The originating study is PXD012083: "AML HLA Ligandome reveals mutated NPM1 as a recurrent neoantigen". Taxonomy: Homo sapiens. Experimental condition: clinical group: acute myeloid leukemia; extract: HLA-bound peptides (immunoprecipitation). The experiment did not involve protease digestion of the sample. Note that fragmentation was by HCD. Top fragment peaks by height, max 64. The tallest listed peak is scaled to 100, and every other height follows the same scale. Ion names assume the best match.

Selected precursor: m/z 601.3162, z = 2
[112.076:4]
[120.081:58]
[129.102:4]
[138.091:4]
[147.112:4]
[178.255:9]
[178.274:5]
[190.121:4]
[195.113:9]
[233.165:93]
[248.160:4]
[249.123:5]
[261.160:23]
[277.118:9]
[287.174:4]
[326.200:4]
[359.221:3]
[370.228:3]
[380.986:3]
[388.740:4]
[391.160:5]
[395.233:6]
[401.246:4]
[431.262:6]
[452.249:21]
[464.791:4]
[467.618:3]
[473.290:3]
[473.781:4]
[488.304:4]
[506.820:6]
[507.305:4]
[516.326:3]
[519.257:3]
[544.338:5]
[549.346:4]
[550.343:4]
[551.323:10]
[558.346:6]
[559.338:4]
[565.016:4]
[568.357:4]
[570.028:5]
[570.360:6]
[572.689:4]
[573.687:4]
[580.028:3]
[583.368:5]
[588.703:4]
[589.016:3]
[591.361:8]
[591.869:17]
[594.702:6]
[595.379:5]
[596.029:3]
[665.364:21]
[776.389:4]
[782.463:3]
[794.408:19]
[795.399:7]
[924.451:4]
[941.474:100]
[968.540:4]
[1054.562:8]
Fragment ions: 941.474 y8; 233.165 a2; 120.081 F immonium; 261.160 b2; 665.364 y6; 452.249 y4; 794.408 y7; 551.323 y5; 277.118 int. FE; 1054.562 y9; 395.233 y3; 249.123 int. FT; 391.160 int. FEN; 776.389 y7-18; 924.451 y8-17; 129.102 y1-18; 147.112 y1; 248.160 y2; 519.257 b4-18
Top candidate: FIFENVGFTK
Assignment confidence: firm
PTMs: none
Molecular formula: C59H84N12O15
Precursor error: -0.1 ppm
Explained intensity: 65%
Bonds covered: 9 of 9
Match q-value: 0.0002
Protein: Guanine nucleotide exchange factor MSS4 (RABIF, P47224)
Protein positions: 75-84
Organism: Homo sapiens
Observed mass: 1200.618 Da
Order not shown by the fragments: none